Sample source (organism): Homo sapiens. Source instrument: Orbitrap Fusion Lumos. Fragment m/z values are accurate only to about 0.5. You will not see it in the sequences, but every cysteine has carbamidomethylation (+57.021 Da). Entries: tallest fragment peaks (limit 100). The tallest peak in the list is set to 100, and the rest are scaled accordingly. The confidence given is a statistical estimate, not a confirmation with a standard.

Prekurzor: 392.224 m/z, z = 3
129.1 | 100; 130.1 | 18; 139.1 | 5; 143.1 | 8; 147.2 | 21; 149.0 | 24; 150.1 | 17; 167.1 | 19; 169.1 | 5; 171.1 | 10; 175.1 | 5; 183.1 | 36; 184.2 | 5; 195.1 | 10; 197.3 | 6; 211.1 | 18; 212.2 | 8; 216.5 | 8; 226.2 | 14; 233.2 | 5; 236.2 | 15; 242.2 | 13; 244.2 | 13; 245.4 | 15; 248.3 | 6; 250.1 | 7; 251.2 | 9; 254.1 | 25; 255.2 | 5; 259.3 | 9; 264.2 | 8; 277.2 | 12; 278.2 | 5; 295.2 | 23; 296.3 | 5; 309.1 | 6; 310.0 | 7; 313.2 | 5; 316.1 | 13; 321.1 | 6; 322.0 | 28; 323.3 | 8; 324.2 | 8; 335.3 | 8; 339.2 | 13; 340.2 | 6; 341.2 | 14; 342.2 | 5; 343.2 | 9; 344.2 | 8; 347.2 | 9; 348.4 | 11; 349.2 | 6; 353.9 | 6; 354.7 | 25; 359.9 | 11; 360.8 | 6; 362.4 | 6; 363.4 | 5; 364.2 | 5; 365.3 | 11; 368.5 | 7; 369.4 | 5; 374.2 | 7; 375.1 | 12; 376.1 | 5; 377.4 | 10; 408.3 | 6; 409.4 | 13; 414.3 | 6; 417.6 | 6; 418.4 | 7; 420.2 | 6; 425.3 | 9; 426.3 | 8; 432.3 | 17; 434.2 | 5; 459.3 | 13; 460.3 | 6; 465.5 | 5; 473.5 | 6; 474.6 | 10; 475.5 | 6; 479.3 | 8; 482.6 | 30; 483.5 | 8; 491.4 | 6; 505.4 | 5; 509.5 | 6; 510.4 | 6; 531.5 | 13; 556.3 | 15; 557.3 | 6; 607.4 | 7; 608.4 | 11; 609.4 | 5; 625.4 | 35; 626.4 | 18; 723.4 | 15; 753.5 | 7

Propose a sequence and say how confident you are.
IPLKPS[Phospho]PSKK
Assignment confidence: good, 95%

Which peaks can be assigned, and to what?
129.1 is y1-H2O+; 183.1 is a2+; 625.4 is y6-H3PO4+; 482.6 is y9-H3PO4++ or y8++; 147.2 is y1+; 211.1 is b2+; 723.4 is y6+; 531.5 is y9++ or b5-H2O+; 459.3 is y4+; 359.9 is p-H3PO4+++; 324.2 is b3+; 753.5 is y7-H3PO4+

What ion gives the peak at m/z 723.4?
The peak at m/z 723.4 is assigned to y6+, which represents the last 6 residues (PSPSKK), charge 1+.